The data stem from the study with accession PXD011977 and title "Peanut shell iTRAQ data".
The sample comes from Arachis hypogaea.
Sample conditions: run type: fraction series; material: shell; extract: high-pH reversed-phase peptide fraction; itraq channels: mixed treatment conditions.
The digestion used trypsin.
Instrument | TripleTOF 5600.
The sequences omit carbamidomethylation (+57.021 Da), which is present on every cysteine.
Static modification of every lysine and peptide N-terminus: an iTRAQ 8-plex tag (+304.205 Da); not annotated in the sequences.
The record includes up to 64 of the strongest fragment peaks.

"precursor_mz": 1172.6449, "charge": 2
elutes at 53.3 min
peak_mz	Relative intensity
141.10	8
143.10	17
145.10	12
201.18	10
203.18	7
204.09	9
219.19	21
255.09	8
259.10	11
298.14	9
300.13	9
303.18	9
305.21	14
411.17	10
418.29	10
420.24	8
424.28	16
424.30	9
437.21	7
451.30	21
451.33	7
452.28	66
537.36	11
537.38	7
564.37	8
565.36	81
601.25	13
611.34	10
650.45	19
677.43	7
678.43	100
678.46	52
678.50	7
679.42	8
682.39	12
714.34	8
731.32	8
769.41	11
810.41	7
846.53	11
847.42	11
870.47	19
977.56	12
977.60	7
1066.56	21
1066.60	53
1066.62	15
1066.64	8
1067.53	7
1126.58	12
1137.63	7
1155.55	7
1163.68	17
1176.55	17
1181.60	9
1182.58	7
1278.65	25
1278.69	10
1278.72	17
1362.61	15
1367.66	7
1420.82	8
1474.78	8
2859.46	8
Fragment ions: y2 = 611.34, y3 = 682.39, y4 = 769.41, y5 = 870.47, y7 = 1066.60, y8 = 1181.60, y9 = 1367.66, b1 = 452.28, b2 = 565.36, b3 = 678.46, b5 = 846.53, b6 = 977.56, b8 = 1278.69, b10 = 1474.78, a1 = 424.28, a2 = 537.36, a3 = 650.45, cleaved tag = 305.21
Shortlist: {"FLLPAMWDPVTSACK": 0.99}
Mods: only the fixed ones; Molecular formula: C94[13C]14H170N24[15N]2O27S2; Calculated mass: 2343.2581 Da; Error: +7.3 ppm; Explained intensity: 42%; Cleavages seen: 11 of 14